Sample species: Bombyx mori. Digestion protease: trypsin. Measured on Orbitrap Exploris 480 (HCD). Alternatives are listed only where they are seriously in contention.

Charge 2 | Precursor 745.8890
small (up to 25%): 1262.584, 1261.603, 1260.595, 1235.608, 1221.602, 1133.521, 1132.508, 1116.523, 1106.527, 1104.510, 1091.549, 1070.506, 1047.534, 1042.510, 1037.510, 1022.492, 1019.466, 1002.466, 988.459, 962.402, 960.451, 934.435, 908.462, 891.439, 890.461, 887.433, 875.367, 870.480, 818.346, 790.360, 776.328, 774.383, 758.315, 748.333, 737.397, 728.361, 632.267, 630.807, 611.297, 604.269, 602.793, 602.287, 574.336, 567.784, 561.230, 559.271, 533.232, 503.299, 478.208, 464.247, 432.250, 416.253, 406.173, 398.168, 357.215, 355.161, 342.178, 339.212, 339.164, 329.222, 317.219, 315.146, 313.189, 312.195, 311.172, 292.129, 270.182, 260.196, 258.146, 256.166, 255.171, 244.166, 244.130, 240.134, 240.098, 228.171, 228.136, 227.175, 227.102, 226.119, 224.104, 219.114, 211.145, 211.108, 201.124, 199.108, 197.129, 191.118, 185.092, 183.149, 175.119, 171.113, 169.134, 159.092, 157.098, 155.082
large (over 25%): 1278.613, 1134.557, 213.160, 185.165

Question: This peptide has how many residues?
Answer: 13 residues in total.

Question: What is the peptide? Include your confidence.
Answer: [+57.0215]-VVGSPEQYAWGIK, fairly confident

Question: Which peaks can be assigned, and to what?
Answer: a2 = 228.171 | y4 = 503.299 | y6 = 737.397 | y3 = 317.219 | y5 = 574.336 | y11 = 1235.608 | imm. W = 159.092 | b3 = 313.189 | b2 = 256.166 | y9 = 1091.549 | y2 = 260.196 | b1 = 157.098

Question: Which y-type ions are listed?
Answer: y2, y3, y4, y5, y6, y9 and y11.